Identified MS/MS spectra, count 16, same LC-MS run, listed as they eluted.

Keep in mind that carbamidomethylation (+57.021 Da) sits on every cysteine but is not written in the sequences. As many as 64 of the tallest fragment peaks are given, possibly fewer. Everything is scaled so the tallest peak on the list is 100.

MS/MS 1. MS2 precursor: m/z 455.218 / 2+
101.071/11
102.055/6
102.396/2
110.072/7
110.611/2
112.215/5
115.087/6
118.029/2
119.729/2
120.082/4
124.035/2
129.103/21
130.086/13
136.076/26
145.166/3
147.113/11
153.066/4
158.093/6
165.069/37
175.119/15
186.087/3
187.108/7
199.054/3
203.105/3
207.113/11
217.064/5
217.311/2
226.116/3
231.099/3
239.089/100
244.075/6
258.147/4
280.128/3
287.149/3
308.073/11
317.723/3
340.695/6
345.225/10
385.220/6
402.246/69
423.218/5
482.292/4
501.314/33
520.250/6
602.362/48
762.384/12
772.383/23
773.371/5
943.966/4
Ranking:
* M[Oxidation]CTVGGIR (confident)
Share of listed intensity explained: 36%
Backbone bonds with an ion: 5 of 7
Peak identities: 402.246 (y4) | 602.362 (y6) | 501.314 (y5) | 175.119 (y1) | 308.073 (b2) | 345.225 (y3) | 244.075 (b2-CH4SO) | 385.220 (y4-NH3) | 158.093 (y1-NH3) | 423.218 (p-CH4SO^2) | 258.147 (internal TVG)

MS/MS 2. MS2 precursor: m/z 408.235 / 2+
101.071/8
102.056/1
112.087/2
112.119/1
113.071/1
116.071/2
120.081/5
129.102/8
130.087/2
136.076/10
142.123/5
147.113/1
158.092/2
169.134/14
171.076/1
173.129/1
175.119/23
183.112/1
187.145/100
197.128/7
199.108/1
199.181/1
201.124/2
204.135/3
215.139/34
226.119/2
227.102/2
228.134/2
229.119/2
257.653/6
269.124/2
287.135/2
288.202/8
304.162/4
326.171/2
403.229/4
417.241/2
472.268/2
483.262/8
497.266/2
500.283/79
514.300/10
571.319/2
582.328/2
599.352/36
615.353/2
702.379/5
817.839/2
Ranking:
* LSTPEIR (confident)
Share of listed intensity explained: 15%
Backbone bonds with an ion: 5 of 6
Peak identities: 175.119 (y1) | 514.300 (y4) | 288.202 (y2) | 257.653 (y4^2) | 702.379 (y6) | 615.353 (y5) | 112.087 (immonium R-NH3) | 158.092 (y1-NH3) | 201.124 (b2) | 173.129 (a2) | 102.056 (immonium E) | 183.112 (b2-H2O)

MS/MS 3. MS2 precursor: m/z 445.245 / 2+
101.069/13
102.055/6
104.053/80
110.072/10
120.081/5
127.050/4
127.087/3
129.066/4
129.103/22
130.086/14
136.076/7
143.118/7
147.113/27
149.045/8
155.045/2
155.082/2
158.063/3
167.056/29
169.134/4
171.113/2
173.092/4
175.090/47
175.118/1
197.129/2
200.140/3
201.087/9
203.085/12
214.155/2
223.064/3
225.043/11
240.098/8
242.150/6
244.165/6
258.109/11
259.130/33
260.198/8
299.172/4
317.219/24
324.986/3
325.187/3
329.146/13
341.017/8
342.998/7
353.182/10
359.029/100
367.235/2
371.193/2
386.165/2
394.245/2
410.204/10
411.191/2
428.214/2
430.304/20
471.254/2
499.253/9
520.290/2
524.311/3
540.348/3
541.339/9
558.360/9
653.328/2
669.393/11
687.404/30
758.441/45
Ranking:
* MAEQLGIK (confident)
Share of listed intensity explained: 59%
Backbone bonds with an ion: 7 of 7
Peak identities: 104.053 (immonium M) | 175.090 (a2) | 758.441 (y7) | 687.404 (y6) | 147.113 (y1) | 317.219 (y3) | 129.103 (y1-H2O) | 430.304 (y4) | 130.086 (y1-NH3) | 329.146 (internal AEQ) | 203.085 (b2) | 258.109 (internal EQ) | 669.393 (y6-H2O) | 353.182 (internal EQL-H2O) | 558.360 (y5) | 541.339 (y5-NH3) | 201.087 (internal AE) | 240.098 (internal EQ-H2O) | 260.198 (y2) | 143.118 (internal LG-CO) | 102.055 (immonium E) | 242.150 (internal QL) | 299.172 (internal QLG) | 173.092 (internal AE-CO) | 428.214 (internal EQLG) | 214.155 (internal QL-CO) | 171.113 (internal LG) | 371.193 (internal EQL)

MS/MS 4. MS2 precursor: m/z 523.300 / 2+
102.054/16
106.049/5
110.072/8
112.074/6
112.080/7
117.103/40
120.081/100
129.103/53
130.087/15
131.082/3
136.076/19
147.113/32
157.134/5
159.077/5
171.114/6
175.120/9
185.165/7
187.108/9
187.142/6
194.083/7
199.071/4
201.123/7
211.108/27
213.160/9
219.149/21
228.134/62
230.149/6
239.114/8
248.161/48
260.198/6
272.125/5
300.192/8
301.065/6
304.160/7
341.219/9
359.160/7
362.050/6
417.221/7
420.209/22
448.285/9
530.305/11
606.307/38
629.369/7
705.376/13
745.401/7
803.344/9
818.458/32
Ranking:
* VQIVSVGDTK (confident)
Share of listed intensity explained: 52%
Backbone bonds with an ion: 6 of 9
Peak identities: 228.134 (b2) | 129.103 (y1-H2O) | 248.161 (y2) | 606.307 (y6) | 147.113 (y1) | 818.458 (y8) | 211.108 (b2-NH3) | 420.209 (y4) | 130.087 (y1-NH3) | 705.376 (y7) | 341.219 (b3) | 187.108 (internal VS) | 213.160 (internal IV) | 300.192 (internal IVS) | 185.165 (internal IV-CO) | 230.149 (y2-H2O) | 272.125 (internal VGD)

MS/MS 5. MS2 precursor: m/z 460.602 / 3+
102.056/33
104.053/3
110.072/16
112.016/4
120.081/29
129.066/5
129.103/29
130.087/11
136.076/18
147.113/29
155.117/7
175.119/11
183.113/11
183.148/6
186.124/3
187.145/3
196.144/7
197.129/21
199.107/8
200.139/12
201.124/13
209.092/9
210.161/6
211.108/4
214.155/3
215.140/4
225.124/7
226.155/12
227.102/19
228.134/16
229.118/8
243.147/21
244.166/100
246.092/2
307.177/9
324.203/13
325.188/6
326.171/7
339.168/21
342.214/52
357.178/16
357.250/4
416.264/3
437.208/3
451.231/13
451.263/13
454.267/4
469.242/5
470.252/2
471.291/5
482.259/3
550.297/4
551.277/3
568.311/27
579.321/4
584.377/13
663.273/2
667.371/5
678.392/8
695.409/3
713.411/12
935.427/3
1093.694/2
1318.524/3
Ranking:
* NKVPEVELNIPK (confident)
Share of listed intensity explained: 71%
Backbone bonds with an ion: 9 of 11
Peak identities: 244.166 (y2) | 342.214 (b3) | 102.056 (immonium E) | 129.103 (y1-H2O) | 147.113 (y1) | 568.311 (b5) | 243.147 (b2) | 197.129 (internal VP) | 339.168 (internal ELN-H2O) | 227.102 (internal PE) | 357.178 (internal ELN) | 228.134 (internal LN) | 584.377 (y5) | 324.203 (b3-H2O) | 201.124 (internal EV-CO) | 200.139 (internal LN-CO) | 713.411 (y6) | 226.155 (y2-H2O) | 130.087 (y1-NH3) | 209.092 (internal PE-H2O) | 199.107 (internal PE-CO) | 229.118 (internal EV) | 326.171 (internal VPE) | 325.188 (b3-NH3) | 667.371 (b6) | 471.291 (y4) | 550.297 (b5-H2O) | 211.108 (internal EV-H2O) | 454.267 (y4-NH3) | 357.250 (y3) | 551.277 (b5-NH3) | 695.409 (y6-H2O)

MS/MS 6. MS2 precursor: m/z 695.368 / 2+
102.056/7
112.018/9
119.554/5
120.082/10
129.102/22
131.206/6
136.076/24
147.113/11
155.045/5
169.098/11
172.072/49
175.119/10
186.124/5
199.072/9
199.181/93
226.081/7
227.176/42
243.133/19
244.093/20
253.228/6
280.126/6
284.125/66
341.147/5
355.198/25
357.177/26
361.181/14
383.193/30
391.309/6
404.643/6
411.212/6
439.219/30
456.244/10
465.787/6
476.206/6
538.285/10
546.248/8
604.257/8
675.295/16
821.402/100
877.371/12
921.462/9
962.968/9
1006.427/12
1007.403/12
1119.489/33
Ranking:
* ILENVPADVYEK (fairly confident)
Share of listed intensity explained: 58%
Backbone bonds with an ion: 5 of 11
Peak identities: 821.402 (y7) | 199.181 (a2) | 284.125 (internal PAD) | 227.176 (b2) | 383.193 (internal VPAD) | 439.219 (y3) | 357.177 (internal LEN) | 136.076 (immonium Y) | 129.102 (y1-H2O) | 675.295 (internal PADVYE) | 147.113 (y1) | 538.285 (y4) | 456.244 (internal LENV) | 102.056 (immonium E) | 411.212 (y7^2)

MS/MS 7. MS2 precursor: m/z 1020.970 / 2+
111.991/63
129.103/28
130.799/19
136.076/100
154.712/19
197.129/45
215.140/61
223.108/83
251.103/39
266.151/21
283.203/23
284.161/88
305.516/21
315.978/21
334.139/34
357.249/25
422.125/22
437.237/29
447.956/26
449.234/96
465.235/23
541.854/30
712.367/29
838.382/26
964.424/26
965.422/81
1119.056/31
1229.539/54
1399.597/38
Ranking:
* ITSYLSM[Oxidation]YTGACEVTSNK (fairly confident)
Share of listed intensity explained: 63%
Backbone bonds with an ion: 6 of 17
Peak identities: 136.076 (immonium Y) | 449.234 (y4) | 284.161 (b3-H2O) | 223.108 (internal SY-CO) | 965.422 (y9) | 215.140 (b2) | 1229.539 (y11) | 197.129 (b2-H2O) | 251.103 (internal SY) | 437.237 (a4) | 129.103 (y1-H2O) | 964.424 (y17^2) | 465.235 (b4)

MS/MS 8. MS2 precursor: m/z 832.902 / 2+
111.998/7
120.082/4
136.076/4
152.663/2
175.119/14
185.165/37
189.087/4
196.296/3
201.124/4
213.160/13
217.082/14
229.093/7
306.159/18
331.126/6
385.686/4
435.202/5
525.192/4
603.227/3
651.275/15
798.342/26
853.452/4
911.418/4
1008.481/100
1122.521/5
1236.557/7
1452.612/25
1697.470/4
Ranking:
* VISENNPLFSEEMR (confident)
Share of listed intensity explained: 82%
Backbone bonds with an ion: 10 of 13
Peak identities: 1008.481 (y8) | 185.165 (a2) | 798.342 (y6) | 306.159 (y2) | 651.275 (y5) | 217.082 (internal SE) | 175.119 (y1) | 213.160 (b2) | 1236.557 (y10) | 229.093 (internal NN) | 331.126 (internal SEN) | 435.202 (y3) | 1122.521 (y9) | 201.124 (internal IS) | 911.418 (y7) | 120.082 (immonium F) | 189.087 (internal SE-CO)

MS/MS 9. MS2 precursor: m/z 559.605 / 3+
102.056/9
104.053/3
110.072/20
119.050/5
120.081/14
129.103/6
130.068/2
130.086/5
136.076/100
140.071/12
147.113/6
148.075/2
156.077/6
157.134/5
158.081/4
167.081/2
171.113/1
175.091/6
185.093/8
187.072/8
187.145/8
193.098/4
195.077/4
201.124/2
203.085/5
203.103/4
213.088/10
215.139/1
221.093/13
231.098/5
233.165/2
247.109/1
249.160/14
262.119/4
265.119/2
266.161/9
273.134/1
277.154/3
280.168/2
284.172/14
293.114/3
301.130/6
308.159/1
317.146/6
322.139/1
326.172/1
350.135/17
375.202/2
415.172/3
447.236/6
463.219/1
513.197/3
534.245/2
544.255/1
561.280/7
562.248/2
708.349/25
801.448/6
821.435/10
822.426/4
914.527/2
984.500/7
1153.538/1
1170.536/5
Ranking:
* ETIYGEYIFNYHK (confident)
Share of listed intensity explained: 78%
Backbone bonds with an ion: 8 of 12
Peak identities: 136.076 (immonium Y) | 708.349 (y5) | 110.072 (immonium H) | 350.135 (internal YGE) | 284.172 (y2) | 249.160 (internal IY-CO) | 120.081 (immonium F) | 221.093 (internal YG) | 213.088 (b2-H2O) | 821.435 (y6) | 102.056 (a1) | 266.161 (y2-H2O) | 187.072 (internal GE) | 187.145 (internal TI-CO) | 561.280 (y4) | 984.500 (y7) | 147.113 (y1) | 301.130 (internal YH) | 447.236 (y3) | 129.103 (y1-H2O) | 231.098 (b2) | 130.086 (y1-NH3) | 262.119 (internal FN) | 203.103 (a2) | 193.098 (internal YG-CO) | 513.197 (internal YGEY) | 293.114 (internal EY) | 277.154 (internal IY) | 415.172 (internal NYH) | 265.119 (internal EY-CO) | 375.202 (internal IFN) | 1153.538 (y9-NH3) | 273.134 (internal YH-CO) | 544.255 (y4-NH3) | 215.139 (internal TI) | 463.219 (internal IYGE) | 326.172 (b3-H2O)

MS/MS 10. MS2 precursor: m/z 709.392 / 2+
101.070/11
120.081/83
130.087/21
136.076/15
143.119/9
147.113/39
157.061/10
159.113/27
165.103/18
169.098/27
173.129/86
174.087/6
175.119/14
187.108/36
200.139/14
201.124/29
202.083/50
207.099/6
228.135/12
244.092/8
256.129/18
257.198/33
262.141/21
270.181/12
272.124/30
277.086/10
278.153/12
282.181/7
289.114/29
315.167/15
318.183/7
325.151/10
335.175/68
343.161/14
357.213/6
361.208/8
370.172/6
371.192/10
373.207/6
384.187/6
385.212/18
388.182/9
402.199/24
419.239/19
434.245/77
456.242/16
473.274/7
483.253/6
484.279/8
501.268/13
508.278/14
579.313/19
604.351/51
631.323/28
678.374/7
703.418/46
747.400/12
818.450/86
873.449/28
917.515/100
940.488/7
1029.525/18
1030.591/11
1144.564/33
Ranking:
* VSSNLVDVGIVGMK (confident)
Share of listed intensity explained: 58%
Backbone bonds with an ion: 10 of 13
Peak identities: 917.515 (y9) | 818.450 (y8) | 434.245 (y4) | 335.175 (y3) | 604.351 (y6) | 202.083 (internal SN) | 703.418 (y7) | 147.113 (y1) | 187.108 (b2) | 272.124 (internal DVG) | 289.114 (internal SSN) | 159.113 (a2) | 169.098 (b2-H2O) | 402.199 (internal SSNL) | 130.087 (y1-NH3) | 385.212 (internal DVGI) | 256.129 (b3-H2O) | 315.167 (internal SNL) | 200.139 (internal NL-CO) | 501.268 (b5) | 270.181 (internal VGI) | 228.135 (internal NL) | 278.153 (y2) | 1030.591 (y10) | 371.192 (internal VDVG) | 388.182 (b4) | 473.274 (a5) | 370.172 (b4-H2O) | 174.087 (internal SN-CO) | 483.253 (b5-H2O)

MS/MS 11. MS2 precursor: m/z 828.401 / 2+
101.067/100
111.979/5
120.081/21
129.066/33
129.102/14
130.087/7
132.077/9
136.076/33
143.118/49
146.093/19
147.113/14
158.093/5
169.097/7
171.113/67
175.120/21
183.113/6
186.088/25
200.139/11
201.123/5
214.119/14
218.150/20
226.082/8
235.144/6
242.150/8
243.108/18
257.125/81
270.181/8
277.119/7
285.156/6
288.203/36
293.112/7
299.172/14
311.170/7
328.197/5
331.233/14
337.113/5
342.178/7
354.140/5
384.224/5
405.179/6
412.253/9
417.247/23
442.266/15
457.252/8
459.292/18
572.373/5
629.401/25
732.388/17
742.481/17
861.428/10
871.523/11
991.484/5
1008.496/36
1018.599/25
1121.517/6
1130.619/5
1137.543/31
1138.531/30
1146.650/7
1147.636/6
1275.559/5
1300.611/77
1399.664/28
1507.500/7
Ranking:
* AGQVYEFESLDEIR (confident)
Share of listed intensity explained: 40%
Backbone bonds with an ion: 10 of 13
Peak identities: 257.125 (b3) | 1300.611 (y10) | 1008.496 (y8) | 288.203 (y2) | 129.066 (b2) | 136.076 (immonium Y) | 1137.543 (y9) | 1399.664 (y11) | 417.247 (y3) | 120.081 (immonium F) | 175.120 (y1) | 732.388 (y6) | 861.428 (y7) | 285.156 (internal GQV) | 991.484 (y8-NH3) | 158.093 (y1-NH3)

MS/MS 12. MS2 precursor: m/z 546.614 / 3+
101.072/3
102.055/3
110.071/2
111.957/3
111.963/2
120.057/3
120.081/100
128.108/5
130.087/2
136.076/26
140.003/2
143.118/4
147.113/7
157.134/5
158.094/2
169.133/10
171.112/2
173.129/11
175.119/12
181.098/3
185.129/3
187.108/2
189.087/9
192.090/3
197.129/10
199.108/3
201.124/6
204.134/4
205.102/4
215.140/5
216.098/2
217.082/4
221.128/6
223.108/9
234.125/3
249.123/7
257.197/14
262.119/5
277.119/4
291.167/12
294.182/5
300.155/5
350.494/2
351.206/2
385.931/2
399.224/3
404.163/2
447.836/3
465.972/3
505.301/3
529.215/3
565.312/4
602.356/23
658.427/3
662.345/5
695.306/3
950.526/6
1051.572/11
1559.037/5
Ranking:
* SENTPVFNFPTISGK (confident)
Share of listed intensity explained: 56%
Backbone bonds with an ion: 6 of 14
Peak identities: 120.081 (immonium F) | 602.356 (y6) | 291.167 (y3) | 173.129 (internal IS-CO) | 169.133 (internal PV-CO) | 197.129 (internal PV) | 189.087 (a2) | 147.113 (y1) | 201.124 (internal IS) | 262.119 (internal FN) | 215.140 (internal TI) | 217.082 (b2) | 204.134 (y2) | 181.098 (internal TP-H2O) | 102.055 (immonium E) | 399.224 (internal PTIS) | 505.301 (y5) | 199.108 (internal TP) | 234.125 (internal FN-CO) | 216.098 (internal NT) | 130.087 (y1-NH3) | 171.112 (internal TP-CO) | 187.108 (y2-NH3)

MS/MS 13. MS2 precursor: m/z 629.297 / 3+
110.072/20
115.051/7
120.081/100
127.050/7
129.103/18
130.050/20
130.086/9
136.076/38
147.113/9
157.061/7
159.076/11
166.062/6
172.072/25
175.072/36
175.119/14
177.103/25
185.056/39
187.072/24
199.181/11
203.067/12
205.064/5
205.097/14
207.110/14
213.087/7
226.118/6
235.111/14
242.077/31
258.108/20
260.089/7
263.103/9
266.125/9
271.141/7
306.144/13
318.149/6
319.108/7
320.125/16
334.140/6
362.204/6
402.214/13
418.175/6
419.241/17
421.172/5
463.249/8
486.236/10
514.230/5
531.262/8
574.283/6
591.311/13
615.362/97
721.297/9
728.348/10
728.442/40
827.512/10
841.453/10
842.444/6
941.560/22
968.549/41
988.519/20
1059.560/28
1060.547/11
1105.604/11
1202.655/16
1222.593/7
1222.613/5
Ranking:
* DSGFDAAYAFIHQTSQK (confident)
Share of listed intensity explained: 45%
Backbone bonds with an ion: 10 of 16
Peak identities: 120.081 (immonium F) | 185.056 (b2-H2O) | 136.076 (immonium Y) | 175.072 (a2) | 242.077 (b3-H2O) | 1059.560 (y9) | 110.072 (immonium H) | 988.519 (y8) | 258.108 (internal DAA) | 129.103 (y1-H2O) | 320.125 (internal GFD) | 306.144 (internal AAY) | 591.311 (y5) | 203.067 (b2) | 841.453 (y7) | 147.113 (y1) | 130.086 (y1-NH3) | 463.249 (y4) | 260.089 (b3) | 574.283 (y5-NH3) | 362.204 (y3) | 334.140 (internal FDA) | 1222.613 (y10) | 421.172 (internal DAAY)
Probably co-isolated: LGM[Oxidation]NVIPVPFR, 2+, precursor 629.85. Ions: 175.119 (y1) | 318.149 (b3) | 419.241 (y3) | 531.262 (b5) | 615.362 (y5) | 728.442 (y6) | 827.512 (y7) | 941.560 (y8)

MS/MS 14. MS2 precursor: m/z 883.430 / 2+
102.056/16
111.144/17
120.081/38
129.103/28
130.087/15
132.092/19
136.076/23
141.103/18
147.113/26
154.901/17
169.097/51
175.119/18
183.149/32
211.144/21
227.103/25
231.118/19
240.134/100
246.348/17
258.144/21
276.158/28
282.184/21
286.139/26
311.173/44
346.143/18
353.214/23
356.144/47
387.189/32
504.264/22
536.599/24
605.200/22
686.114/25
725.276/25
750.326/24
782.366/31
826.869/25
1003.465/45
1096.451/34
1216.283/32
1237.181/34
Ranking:
* LPAAAFQM[Oxidation]AVDMVEEK (fairly confident)
Share of listed intensity explained: 49%
Backbone bonds with an ion: 7 of 15
Peak identities: 240.134 (internal PAA) | 311.173 (internal PAAA) | 120.081 (immonium F) | 387.189 (y3-H2O) | 183.149 (a2) | 276.158 (y2) | 129.103 (y1-H2O) | 286.139 (internal AVD) | 147.113 (y1) | 750.326 (y6) | 353.214 (b4) | 504.264 (y4) | 282.184 (b3) | 258.144 (y2-H2O) | 211.144 (b2) | 346.143 (internal VDM) | 102.056 (immonium E) | 130.087 (y1-NH3)

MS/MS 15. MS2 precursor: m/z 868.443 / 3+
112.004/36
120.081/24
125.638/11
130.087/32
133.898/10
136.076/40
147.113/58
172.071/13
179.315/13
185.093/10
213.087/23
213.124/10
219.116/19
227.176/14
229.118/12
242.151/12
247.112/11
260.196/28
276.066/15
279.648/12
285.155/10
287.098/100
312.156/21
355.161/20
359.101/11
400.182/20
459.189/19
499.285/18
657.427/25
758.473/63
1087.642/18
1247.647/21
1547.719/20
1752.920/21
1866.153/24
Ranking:
* GNDLLQGTPDVM[Oxidation]VCDTLTGNLLIK (fairly confident)
Share of listed intensity explained: 64%
Backbone bonds with an ion: 8 of 23
Peak identities: 287.098 (b3) | 758.473 (y7) | 147.113 (y1) | 130.087 (y1-NH3) | 260.196 (y2) | 657.427 (y6) | 213.087 (internal PD) | 312.156 (internal PDV) | 400.182 (b4) | 219.116 (internal VM[Oxidation]-CO) | 459.189 (internal PDVM[Oxidation]) | 1087.642 (y10) | 276.066 (internal CD) | 227.176 (internal LL) | 172.071 (b2) | 242.151 (internal LQ) | 229.118 (internal DL) | 247.112 (internal VM[Oxidation]) | 285.155 (internal GNL) | 185.093 (internal PD-CO)

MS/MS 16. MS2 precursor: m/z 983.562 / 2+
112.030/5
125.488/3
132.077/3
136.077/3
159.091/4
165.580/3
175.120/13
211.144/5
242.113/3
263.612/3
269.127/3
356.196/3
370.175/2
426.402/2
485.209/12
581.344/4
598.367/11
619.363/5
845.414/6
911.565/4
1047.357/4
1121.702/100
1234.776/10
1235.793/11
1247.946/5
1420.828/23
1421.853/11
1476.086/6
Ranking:
* TSAGASAWIPIITVPNLVR (fairly confident)
Share of listed intensity explained: 61%
Backbone bonds with an ion: 5 of 18
Peak identities: 1121.702 (y10) | 175.120 (y1) | 598.367 (y5) | 1234.776 (y11) | 845.414 (b9) | 211.144 (internal IP) | 911.565 (y8) | 581.344 (y5-NH3) | 159.091 (immonium W) | 242.113 (b3-H2O) | 370.175 (b5-H2O)

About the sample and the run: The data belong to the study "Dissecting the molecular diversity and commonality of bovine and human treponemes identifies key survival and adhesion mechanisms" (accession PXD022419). Recorded for this sample: organism: Treponema pedis; material: cell pellet. The sample was digested using trypsin. The instrument used was Q Exactive.